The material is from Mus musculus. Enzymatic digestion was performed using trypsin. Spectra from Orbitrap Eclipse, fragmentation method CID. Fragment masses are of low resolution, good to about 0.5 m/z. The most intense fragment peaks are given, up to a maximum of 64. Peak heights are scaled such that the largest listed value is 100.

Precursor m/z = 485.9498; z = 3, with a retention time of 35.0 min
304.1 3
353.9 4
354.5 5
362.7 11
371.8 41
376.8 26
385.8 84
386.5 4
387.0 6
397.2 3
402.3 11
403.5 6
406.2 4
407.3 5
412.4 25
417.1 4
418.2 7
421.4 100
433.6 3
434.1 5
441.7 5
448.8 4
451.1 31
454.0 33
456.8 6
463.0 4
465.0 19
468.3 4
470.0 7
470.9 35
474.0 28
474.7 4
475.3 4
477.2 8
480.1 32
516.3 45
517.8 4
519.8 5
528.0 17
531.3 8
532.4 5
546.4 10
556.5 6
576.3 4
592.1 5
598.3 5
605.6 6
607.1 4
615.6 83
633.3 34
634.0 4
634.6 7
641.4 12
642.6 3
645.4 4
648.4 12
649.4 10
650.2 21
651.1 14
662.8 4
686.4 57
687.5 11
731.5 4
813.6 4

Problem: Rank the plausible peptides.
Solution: [TMTpro]-IAGSHAVNGVAR
Estimated probability: 99%

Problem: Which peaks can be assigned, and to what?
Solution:
m/z 421.4: b6 2+
m/z 385.8: b5 2+
m/z 686.4: y7
m/z 516.3: y5
m/z 470.9: b7 2+
m/z 633.3: b4
m/z 480.1: p-H2O 3+
m/z 412.4: y8 2+ or b6-H2O 2+
m/z 528.0: b8 2+
m/z 641.4: b11 2+
m/z 402.3: y4
m/z 687.5: y7 isotope
m/z 546.4: b3

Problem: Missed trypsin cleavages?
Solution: No missed sites.

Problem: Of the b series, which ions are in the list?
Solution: b3, b4, b5, b6, b7, b8 and b11.

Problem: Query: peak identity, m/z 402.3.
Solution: m/z 402.3 is labelled y4, which refers to the last 4 residues (GVAR), charge 1+.